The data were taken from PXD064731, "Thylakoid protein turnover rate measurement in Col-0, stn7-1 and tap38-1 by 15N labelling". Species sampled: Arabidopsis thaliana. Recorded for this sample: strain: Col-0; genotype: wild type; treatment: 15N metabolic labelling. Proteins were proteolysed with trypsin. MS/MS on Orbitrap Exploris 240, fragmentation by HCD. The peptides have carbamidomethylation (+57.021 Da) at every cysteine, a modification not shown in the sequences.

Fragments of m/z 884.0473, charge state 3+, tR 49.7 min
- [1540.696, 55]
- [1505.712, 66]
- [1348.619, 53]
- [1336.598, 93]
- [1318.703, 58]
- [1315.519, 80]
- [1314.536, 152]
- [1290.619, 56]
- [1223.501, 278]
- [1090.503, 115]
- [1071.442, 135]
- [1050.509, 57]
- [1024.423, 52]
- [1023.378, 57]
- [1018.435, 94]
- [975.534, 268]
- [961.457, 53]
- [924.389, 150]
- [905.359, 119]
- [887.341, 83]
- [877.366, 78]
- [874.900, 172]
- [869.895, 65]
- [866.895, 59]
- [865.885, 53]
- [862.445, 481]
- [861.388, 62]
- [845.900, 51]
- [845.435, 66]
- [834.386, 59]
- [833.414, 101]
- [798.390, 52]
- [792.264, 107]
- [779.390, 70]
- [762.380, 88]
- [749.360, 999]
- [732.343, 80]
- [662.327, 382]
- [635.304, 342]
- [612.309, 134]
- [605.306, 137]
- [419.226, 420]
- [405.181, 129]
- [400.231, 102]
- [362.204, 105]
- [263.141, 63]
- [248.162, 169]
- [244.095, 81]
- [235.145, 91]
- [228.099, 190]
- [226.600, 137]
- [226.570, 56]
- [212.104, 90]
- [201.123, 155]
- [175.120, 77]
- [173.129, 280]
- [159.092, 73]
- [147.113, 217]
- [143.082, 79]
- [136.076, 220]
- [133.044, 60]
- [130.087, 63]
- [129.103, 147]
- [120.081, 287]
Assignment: TVFREEACDDLGGEFCEPDFQ[Deamidated]K [85%]
Modified residues: deamidation on Q21 | Elemental formula: C113H164N28O42S2 | Theoretical neutral mass: 2649.0999 Da | Precursor error: +7.6 ppm | Bond coverage: 9 of 21 | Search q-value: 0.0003 | Order taken from the database: T1-V2, F3-E6, C8-D10, G12-E14, C16-E17, P18-Q21
What each peak is:
- [1540.696, 55] n/a
- [1505.712, 66] n/a
- [1348.619, 53] n/a
- [1336.598, 93] b11
- [1318.703, 58] n/a
- [1315.519, 80] n/a
- [1314.536, 152] y11
- [1290.619, 56] n/a
- [1223.501, 278] b10
- [1090.503, 115] n/a
- [1071.442, 135] y8
- [1050.509, 57] n/a
- [1024.423, 52] n/a
- [1023.378, 57] n/a
- [1018.435, 94] n/a
- [975.534, 268] n/a
- [961.457, 53] n/a
- [924.389, 150] y7
- [905.359, 119] n/a
- [887.341, 83] n/a
- [877.366, 78] n/a
- [874.900, 172] n/a
- [869.895, 65] n/a
- [866.895, 59] n/a
- [865.885, 53] n/a
- [862.445, 481] n/a
- [861.388, 62] n/a
- [845.900, 51] n/a
- [845.435, 66] n/a
- [834.386, 59] n/a
- [833.414, 101] b7
- [798.390, 52] n/a
- [792.264, 107] n/a
- [779.390, 70] n/a
- [762.380, 88] b6
- [749.360, 999] n/a
- [732.343, 80] n/a
- [662.327, 382] n/a
- [635.304, 342] y5
- [612.309, 134] n/a
- [605.306, 137] n/a
- [419.226, 420] n/a
- [405.181, 129] n/a
- [400.231, 102] n/a
- [362.204, 105] n/a
- [263.141, 63] n/a
- [248.162, 169] n/a
- [244.095, 81] GGE internal
- [235.145, 91] n/a
- [228.099, 190] n/a
- [226.600, 137] n/a
- [226.570, 56] n/a
- [212.104, 90] n/a
- [201.123, 155] b2
- [175.120, 77] n/a
- [173.129, 280] a2
- [159.092, 73] n/a
- [147.113, 217] y1
- [143.082, 79] n/a
- [136.076, 220] n/a
- [133.044, 60] imm(C(cam))
- [130.087, 63] y1-NH3
- [129.103, 147] y1-H2O
- [120.081, 287] imm(F)